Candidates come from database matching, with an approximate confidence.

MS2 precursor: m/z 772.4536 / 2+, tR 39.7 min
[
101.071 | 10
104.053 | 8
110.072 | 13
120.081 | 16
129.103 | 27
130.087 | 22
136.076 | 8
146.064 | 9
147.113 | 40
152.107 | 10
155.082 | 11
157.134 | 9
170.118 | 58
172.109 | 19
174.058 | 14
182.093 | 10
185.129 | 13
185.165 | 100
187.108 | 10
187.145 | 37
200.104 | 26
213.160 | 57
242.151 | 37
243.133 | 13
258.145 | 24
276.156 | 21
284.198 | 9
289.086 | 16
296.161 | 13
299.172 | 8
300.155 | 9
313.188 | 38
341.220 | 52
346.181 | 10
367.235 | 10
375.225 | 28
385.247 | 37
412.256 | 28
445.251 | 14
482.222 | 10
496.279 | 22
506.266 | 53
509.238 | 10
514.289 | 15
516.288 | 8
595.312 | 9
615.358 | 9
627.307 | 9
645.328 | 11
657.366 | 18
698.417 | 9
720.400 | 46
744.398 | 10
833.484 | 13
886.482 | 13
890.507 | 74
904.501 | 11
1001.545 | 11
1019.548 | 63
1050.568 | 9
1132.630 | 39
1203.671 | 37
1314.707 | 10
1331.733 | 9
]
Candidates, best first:
- VLQALEGLK[+86.0368]MVEK (confidence 90%)
Theoretical neutral mass: 1542.8691 Da | Precursor neutral mass: 1542.893 Da | Order taken from the database: V1-L2
Peak identities: 101.071 is immonium Q, 104.053 is immonium M, 129.103 is y1-H2O, 130.087 is y1-NH3, 147.113 is y1, 157.134 is int(AL-CO), 172.109 is int(QA-CO), 185.129 is int(AL), 185.165 is a2, 200.104 is int(QA), 213.160 is b2, 242.151 is int(LQ), 243.133 is int(LE), 258.145 is y2-H2O, 276.156 is y2, 300.155 is int(LEG), 313.188 is int(LQA), 341.220 is b3, 346.181 is int(K[+86.0368]M), 375.225 is y3, 385.247 is int(GLK[+86.0368]), 412.256 is b4, 445.251 is int(K[+86.0368]MV), 506.266 is y4, 514.289 is int(EGLK[+86.0368]), 516.288 is int(GLK[+86.0368]M), 657.366 is y11-H2O++, 720.400 is y5, 833.484 is y6, 890.507 is y7, 1001.545 is y8-H2O, 1019.548 is y8, 1132.630 is y9, 1203.671 is y10, 1314.707 is y11-NH3, 1331.733 is y11

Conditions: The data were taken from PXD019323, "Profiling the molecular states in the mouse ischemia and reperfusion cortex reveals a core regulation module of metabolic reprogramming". Species: Mus musculus. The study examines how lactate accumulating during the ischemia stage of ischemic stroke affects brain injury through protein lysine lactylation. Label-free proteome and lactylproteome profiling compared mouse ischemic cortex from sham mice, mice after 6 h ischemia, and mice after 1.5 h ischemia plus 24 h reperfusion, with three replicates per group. Enzyme used for proteolysis: trypsin. The spectra come from Q Exactive Plus, and fragmentation was by HCD.